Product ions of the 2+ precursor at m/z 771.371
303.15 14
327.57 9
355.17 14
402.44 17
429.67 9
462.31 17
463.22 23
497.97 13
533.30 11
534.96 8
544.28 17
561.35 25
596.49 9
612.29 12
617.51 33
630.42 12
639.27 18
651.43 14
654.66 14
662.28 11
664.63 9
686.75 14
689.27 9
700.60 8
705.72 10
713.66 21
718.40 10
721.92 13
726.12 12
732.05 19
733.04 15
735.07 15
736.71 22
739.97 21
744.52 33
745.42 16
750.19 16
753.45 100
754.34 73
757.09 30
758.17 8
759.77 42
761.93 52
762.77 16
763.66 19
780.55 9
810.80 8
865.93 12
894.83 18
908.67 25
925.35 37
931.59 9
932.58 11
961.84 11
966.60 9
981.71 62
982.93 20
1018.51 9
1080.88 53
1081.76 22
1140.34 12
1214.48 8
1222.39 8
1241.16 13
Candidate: SM[+15.9949]QVVSNYNTVQR
Est. probability: 99%
Mods: oxidation on M2 | Chemical formula: C63H104N20O23S | Share of listed intensity explained: 34% | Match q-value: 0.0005 | Protein match: Cytoplasmic dynein 2 heavy chain 1 (Tb11.02.0030, Q386R7) | Order not fixed by the main ion series: S1-M2, Q3-V4, S6-N7, N9-T10, Q12-R13
Peak identities: 981.71 y_8 | 1080.88 y_9 | 761.93 precursor-H2O 2+ | 925.35 b_8 | 744.52 b_7-H2O | 617.51 y_5 | 561.35 b_5 | 1081.76 y_9 iso1 | 402.44 y_3 | 462.31 b_4 | 544.28 b_5-NH3 | 745.42 b_7-H2O iso1 | 303.15 y_2 | 654.66 y_11 2+ | 630.42 b_6-H2O | 780.55 y_6

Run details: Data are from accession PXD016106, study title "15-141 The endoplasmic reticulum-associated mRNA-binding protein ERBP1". The specimen is from Trypanosoma brucei. Sample details: material: bloodstream-form cells, affinity-purified protein complexes; extract: tandem affinity purification eluate. The proteins had been digested by trypsin. Precursors were fragmented using CID; instrument: LTQ Orbitrap. Fragment m/z values are accurate only to about 0.5.